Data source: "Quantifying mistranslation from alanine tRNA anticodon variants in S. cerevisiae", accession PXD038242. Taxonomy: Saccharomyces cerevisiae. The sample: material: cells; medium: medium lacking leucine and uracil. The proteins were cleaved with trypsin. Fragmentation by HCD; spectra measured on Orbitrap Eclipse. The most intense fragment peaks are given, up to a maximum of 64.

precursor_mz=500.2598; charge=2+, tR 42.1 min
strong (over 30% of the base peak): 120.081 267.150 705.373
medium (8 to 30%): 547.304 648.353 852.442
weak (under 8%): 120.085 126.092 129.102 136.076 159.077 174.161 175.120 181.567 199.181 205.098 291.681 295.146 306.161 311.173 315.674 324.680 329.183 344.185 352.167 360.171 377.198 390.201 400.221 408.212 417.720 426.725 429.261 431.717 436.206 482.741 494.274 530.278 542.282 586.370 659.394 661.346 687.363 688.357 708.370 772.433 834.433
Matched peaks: 175.12: y1 +R, 306.16: y2 +M, 377.20: y3 +A, 547.30: y4 +K(+42.01), 648.35: y5 +T, 324.68: y5^2+, 705.37: y6 +G, 852.44: y7 +F, 426.73: y7^2+, 295.15: b2 +FF, 352.17: b3 +G, 360.17: y3-17, 530.28: y4-17, 315.67: y5-18^2+, 687.36: y6-18, 344.19: y6-18^2+, 834.43: y7-18, 417.72: y7-18^2+, 267.15: a2, 159.08: int GT, 205.10: int FG, 311.17: int GTK(+42.01)-18, 329.18: int GTK(+42.01), 400.22: int GTK(+42.01)A, 120.08: immonium F, 126.09: immonium K(ac)-17
Suggested sequence: FFGTK(+42.01)AMR (high)
Mods: acetylation on K5 | Elemental formula: C46H70N12O11S | Calculated monoisotopic mass: 998.5008 Da | Error: +4.3 ppm | Explained intensity: 90% | Neutral mass: 998.505 Da | Order not fixed by the main ion series: none